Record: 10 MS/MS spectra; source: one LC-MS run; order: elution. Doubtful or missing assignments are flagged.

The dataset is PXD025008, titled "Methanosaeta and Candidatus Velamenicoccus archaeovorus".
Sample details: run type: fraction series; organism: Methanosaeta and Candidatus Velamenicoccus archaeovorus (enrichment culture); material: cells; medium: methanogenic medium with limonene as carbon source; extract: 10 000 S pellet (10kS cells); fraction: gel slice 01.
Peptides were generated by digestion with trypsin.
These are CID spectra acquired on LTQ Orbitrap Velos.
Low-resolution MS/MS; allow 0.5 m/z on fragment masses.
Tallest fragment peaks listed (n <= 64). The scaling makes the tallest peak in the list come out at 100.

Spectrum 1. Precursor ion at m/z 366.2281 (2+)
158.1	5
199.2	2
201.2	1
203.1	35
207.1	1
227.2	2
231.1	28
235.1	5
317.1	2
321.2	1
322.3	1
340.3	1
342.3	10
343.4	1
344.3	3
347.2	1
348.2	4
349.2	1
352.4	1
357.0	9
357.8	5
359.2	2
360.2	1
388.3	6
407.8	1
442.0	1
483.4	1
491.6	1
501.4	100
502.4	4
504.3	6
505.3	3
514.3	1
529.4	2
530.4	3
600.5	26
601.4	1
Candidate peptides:
  MVLAVAK, secure
Explained peaks:
203.1  a2
231.1  b2
344.3  b3
357.0  p-18^2+
388.3  y4
501.4  y5
502.4  y5 13C
600.5  y6
601.4  y6 13C

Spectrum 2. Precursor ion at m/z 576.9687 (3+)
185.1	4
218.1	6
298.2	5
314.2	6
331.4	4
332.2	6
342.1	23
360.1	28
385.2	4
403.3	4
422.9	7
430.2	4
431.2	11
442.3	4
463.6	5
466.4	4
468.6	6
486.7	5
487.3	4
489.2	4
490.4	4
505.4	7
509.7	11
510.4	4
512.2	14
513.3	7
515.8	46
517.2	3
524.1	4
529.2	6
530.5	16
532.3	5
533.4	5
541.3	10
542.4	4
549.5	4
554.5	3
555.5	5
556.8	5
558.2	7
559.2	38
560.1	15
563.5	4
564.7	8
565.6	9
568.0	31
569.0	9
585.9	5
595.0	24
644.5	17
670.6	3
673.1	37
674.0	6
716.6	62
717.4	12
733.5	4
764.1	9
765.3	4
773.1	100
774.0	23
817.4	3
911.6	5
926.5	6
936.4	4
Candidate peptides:
  AILSGVESKPEAM[+15.9949]PQR, secure
Explained peaks:
185.1  b2
298.2  b3
385.2  b4
442.3  b5
515.8  y14^3+
529.2  y4-18
530.5  y9^2+
541.3  b6
542.4  b6 13C
595.0  y10^2+
644.5  y11^2+
673.1  y12^2+
716.6  y13^2+
764.1  y14-18^2+
773.1  y14^2+

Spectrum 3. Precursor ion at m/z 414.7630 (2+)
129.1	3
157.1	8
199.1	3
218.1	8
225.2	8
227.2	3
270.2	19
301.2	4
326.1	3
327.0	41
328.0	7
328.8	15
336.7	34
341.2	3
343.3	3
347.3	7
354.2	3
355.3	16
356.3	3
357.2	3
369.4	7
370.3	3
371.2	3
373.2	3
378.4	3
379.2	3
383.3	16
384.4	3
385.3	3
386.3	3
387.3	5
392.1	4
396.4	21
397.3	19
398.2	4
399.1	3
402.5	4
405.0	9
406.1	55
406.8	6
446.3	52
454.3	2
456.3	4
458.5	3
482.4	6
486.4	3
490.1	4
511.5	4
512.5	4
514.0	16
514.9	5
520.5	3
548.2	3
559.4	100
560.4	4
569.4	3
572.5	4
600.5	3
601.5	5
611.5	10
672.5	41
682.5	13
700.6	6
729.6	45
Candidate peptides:
  VGIIVEAK, secure
Explained peaks:
157.1  b2
218.1  y2
270.2  b3
336.7  y6^2+
347.3  y3
383.3  b4
384.4  b4 13C
406.1  p-18^2+
446.3  y4
454.3  a5
482.4  b5
559.4  y5
560.4  y5 13C
611.5  b6
672.5  y6
682.5  b7
729.6  y7

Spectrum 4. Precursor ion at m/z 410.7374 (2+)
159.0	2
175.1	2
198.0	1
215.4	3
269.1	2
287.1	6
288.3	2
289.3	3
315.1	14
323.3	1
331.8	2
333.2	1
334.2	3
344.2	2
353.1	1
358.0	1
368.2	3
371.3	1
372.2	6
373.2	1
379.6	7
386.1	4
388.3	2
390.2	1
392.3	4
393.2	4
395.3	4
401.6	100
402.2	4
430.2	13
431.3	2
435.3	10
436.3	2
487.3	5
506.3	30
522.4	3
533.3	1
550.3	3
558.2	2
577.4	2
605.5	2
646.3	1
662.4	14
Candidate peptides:
  GTGVAFIR, secure
Explained peaks:
159.0  b2
175.1  y1
315.1  b4
331.8  y6^2+
368.2  b5-18
386.1  b5
401.6  p-18^2+
435.3  y3
436.3  y3 13C
506.3  y4
533.3  b6
662.4  y6

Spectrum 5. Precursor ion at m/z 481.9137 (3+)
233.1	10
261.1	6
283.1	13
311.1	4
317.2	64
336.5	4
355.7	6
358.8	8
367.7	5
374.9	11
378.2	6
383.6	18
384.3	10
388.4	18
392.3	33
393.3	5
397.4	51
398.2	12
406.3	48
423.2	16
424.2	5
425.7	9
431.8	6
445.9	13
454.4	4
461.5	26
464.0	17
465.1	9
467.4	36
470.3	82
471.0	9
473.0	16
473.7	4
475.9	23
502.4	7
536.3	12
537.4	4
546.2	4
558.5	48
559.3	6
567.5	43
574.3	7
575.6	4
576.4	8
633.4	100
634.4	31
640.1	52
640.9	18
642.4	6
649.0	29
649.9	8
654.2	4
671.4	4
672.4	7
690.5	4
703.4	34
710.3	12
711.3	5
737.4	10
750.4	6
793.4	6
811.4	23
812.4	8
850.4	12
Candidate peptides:
  FYRENTPLFEK, secure
Explained peaks:
283.1  a2
311.1  b2
317.2  y5^2+
355.7  b5^2+
367.7  y6^2+
397.4  b6-18^2+
406.3  b6^2+
423.2  y3
424.2  y3 13C
445.9  b7-18^2+
467.4  b3
536.3  y4
537.4  y4 13C
567.5  y9^2+
633.4  y5
634.4  y5 13C
649.0  y10^2+
710.3  b5
711.3  b5 13C
793.4  b6-18
811.4  b6
812.4  b6 13C

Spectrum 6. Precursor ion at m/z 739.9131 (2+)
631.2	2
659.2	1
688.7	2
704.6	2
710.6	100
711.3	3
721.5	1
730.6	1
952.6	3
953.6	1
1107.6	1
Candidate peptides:
  TVQVVPHITDEIK, uncertain
Explained peaks:
952.6  y8
953.6  y8 13C

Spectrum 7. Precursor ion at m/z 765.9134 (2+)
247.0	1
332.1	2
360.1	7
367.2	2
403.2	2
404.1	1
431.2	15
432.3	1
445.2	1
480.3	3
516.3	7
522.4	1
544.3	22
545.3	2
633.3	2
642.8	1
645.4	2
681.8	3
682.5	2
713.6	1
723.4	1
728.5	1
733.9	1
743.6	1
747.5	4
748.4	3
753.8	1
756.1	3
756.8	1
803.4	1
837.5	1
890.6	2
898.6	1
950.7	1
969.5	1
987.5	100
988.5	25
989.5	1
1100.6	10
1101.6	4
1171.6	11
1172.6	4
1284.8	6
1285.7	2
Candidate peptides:
  M[+15.9949]VIAIPSGITEVER, secure
Explained peaks:
332.1  a3
360.1  b3
431.2  b4
432.3  b4 13C
516.3  a5
544.3  b5
545.3  b5 13C
633.3  y5
898.6  b9
987.5  y9
988.5  y9 13C
1100.6  y10
1101.6  y10 13C
1171.6  y11
1172.6  y11 13C
1284.8  y12
1285.7  y12 13C

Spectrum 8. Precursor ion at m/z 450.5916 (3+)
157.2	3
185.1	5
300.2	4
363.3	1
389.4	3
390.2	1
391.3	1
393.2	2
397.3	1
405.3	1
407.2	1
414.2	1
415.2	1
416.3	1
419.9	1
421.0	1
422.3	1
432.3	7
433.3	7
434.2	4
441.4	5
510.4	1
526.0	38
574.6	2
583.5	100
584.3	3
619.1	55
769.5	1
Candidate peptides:
  IADPLAQMHLLK, secure
Explained peaks:
157.2  a2
185.1  b2
300.2  b3
389.4  y10^3+
526.0  y9^2+
574.6  y10-18^2+
583.5  y10^2+
619.1  y11^2+
769.5  y6

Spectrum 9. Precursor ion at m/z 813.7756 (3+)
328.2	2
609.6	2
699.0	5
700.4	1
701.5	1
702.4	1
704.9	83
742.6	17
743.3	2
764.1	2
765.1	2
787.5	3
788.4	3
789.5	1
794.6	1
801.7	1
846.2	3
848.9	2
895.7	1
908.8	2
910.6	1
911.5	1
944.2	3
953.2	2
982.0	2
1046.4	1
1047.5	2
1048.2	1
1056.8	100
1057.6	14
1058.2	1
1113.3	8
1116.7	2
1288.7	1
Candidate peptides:
  TLIPQADIVSIATPTSTHFEVAK, probable
Explained peaks:
704.9  y20^3+
742.6  y21^3+
944.2  y18^2+
1047.5  y20-18^2+
1056.8  y20^2+
1113.3  y21^2+
1116.7  y10

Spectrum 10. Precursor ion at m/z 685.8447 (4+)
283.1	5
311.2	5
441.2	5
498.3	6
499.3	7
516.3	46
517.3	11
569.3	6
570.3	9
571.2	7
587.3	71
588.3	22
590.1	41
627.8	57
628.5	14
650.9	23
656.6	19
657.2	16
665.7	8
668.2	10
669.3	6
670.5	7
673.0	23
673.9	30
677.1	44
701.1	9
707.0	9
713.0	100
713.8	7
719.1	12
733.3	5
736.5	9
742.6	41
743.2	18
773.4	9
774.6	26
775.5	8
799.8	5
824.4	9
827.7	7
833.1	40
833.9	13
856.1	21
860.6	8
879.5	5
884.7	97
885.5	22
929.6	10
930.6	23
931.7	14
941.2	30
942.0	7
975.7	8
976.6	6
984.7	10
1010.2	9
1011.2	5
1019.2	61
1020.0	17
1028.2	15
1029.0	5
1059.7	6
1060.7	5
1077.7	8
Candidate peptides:
  NIDKDHSGVYSLAFYGLSSVAGNTPK, probable
Explained peaks:
441.2  y4-18
498.3  y5-18
499.3  y5-17
516.3  y5
517.3  y5 13C
570.3  y6-17
587.3  y6
588.3  y6 13C
590.1  b16^3+
627.8  b17^3+
665.7  b12^2+
701.1  b13^2+
719.1  y21^3+ or b20^3+
742.6  b21^3+
773.4  y8
774.6  b14^2+
833.1  b24^3+
856.1  b15^2+
860.6  y9
884.7  b16^2+
941.2  b17^2+
984.7  b18^2+
1019.2  b19-18^2+
1028.2  b19^2+
1077.7  b20^2+